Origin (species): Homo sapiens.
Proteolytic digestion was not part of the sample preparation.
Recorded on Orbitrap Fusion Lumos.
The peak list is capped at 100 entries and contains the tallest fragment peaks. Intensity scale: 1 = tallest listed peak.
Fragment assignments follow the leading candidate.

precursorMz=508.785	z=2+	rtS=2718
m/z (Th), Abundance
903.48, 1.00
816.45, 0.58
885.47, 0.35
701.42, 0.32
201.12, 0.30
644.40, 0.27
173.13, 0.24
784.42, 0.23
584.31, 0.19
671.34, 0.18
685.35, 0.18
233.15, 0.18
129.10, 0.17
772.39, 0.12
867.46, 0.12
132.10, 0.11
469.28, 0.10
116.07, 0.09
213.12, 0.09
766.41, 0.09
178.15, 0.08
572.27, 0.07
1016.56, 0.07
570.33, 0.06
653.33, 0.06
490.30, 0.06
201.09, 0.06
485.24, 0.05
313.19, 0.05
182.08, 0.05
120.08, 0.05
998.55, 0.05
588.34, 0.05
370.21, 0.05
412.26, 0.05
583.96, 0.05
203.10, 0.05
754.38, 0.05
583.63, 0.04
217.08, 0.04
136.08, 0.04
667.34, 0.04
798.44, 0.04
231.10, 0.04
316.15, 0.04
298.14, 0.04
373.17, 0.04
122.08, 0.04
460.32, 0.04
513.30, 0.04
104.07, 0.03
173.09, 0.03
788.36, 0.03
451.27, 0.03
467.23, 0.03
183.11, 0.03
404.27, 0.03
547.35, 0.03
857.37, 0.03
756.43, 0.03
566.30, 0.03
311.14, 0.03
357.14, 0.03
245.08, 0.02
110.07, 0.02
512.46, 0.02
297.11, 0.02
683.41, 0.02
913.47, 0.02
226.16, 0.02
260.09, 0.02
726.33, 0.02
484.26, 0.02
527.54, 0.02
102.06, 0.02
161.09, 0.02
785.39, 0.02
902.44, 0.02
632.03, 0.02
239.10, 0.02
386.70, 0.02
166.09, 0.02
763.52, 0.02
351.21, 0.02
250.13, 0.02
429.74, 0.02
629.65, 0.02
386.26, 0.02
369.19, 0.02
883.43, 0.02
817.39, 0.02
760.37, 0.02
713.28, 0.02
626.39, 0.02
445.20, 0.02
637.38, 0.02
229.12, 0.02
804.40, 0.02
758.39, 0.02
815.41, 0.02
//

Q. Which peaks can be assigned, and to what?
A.
132.10	y1
233.15	y2
460.32	y4
547.35	y5
644.40	y6
701.42	y7
351.21	y7(2+)
816.45	y8
903.48	y9
201.12	b2
316.15	b3
373.17	b4
685.35	b7
784.42	b8
885.47	b9
626.39	y6-18
683.41	y7-18
798.44	y8-18
183.11	b2-18
298.14	b3-18
667.34	b7-18
766.41	b8-18
867.46	b9-18
173.13	a2
756.43	a8
1016.56	prec
260.09	internal SDG
313.19	internal PSK
357.14	internal SDGP
370.21	internal GPSK
412.26	internal PSKV
513.30	internal PSKVT

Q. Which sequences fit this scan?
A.
#1 ISDGPSKVTL, probability 99%

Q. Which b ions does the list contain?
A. b2, b3, b4, b7, b8 and b9.

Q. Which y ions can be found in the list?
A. y1, y2, y4, y5, y6, y7, y8 and y9.

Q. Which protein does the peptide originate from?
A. Coilin (COIL, P38432), residues 257 to 266.

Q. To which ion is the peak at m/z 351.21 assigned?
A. The peak at m/z 351.21 is assigned to y7(2+), which represents the last 7 residues (GPSKVTL), charge 2+.